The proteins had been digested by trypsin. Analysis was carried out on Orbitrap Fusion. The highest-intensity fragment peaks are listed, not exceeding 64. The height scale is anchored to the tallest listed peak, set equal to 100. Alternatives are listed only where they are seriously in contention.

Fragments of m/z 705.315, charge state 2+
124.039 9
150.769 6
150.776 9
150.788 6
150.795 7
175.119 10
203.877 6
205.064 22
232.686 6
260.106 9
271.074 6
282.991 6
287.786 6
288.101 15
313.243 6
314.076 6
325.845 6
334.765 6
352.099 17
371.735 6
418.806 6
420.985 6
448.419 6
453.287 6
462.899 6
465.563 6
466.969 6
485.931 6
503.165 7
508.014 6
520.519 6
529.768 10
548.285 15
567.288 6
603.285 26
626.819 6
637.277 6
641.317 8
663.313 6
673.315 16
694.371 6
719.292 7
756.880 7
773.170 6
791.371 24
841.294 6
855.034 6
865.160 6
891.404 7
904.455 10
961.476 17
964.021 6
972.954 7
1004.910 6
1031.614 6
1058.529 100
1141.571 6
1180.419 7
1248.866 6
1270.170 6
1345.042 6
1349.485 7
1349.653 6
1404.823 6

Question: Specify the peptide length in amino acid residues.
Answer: 12 residues.

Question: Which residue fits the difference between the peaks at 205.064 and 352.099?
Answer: For a gap of 147.035, the match is methionine (M) with oxidation, with residue mass 147.035.

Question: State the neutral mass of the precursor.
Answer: 1408.615 Da [(m/z − 1.00728) × 2].

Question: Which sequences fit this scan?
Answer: GM(+15.99)M(+15.99)PGIQDMLER, 0.99

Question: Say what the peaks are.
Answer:
175.119,y1
548.285,y4
663.313,y5
791.371,y6
904.455,y7
961.476,y8
1058.529,y9
529.768,y9^2+
603.285,y10^2+
205.064,b2
352.099,b3
1141.571,y10-CH4SO
288.101,b3-CH4SO
673.315,precursor-CH4SO^2+

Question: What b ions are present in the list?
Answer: b2 and b3.

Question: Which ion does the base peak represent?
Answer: m/z 1058.529 corresponds to y9, i.e. the last 9 residues (PGIQDMLER), charge 1+.